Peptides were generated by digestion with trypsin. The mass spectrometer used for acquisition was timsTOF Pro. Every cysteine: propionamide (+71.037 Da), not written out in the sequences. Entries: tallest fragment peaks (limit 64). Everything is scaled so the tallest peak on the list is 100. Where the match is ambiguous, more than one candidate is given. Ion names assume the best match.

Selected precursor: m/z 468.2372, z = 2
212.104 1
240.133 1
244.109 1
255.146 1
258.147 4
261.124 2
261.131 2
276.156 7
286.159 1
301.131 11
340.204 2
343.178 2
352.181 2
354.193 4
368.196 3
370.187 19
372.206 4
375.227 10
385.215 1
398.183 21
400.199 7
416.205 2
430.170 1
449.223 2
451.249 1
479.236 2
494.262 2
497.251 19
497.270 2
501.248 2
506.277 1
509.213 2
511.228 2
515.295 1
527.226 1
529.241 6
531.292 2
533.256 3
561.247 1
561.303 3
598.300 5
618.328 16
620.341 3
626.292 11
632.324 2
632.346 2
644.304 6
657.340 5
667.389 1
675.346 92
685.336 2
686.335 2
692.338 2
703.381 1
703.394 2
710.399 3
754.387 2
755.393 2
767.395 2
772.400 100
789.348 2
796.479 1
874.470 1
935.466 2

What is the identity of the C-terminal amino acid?
Lysine (K)

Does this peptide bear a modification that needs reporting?
No.

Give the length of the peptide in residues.
Length: 8 residues.

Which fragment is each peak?
internal-PGG: 212.104
internal-GW: 244.109
y2-18: 258.147
b2: 261.124
y2: 276.156
internal-GGW: 301.131
internal-GWV: 343.178
y3: 375.227
internal-PGGW: 398.183
internal-GGWV: 400.199
internal-PGGWV: 497.251
b5: 561.247
y4: 561.303
y5: 618.328
internal-PGGWVE: 626.292
y6-18: 657.340
y6: 675.346
y7-18: 754.387
y7: 772.400
prec: 935.466

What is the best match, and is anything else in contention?
YPGGWVEK
Posterior probability: 0.99